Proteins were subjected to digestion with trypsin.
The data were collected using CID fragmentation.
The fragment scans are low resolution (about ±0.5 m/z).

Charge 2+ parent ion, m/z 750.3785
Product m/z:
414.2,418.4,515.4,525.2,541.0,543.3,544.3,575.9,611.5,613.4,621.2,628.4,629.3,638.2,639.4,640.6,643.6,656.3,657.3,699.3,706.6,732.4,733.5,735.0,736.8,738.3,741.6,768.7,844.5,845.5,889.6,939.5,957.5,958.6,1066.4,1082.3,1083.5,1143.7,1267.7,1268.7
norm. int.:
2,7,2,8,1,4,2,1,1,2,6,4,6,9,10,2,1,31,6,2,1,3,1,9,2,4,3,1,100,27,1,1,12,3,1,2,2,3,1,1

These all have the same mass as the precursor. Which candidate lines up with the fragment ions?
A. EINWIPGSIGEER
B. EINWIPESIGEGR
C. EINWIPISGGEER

B

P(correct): 99%
Identified fragments:
418.4,y4
844.5,y8
957.5,y9 +I
1143.7,y10 +W
629.3,y11(2+) +N
543.3,b4
656.3,b5 +I
1268.7,b11
525.2,b4-H2O
638.2,b5-H2O
639.4,b5-NH3
628.4,a5
741.6,precursor-H2O(2+)
544.3,b4 isotope
640.6,b5-NH3 isotope
657.3,b5 isotope
845.5,y8 isotope
958.6,y9 isotope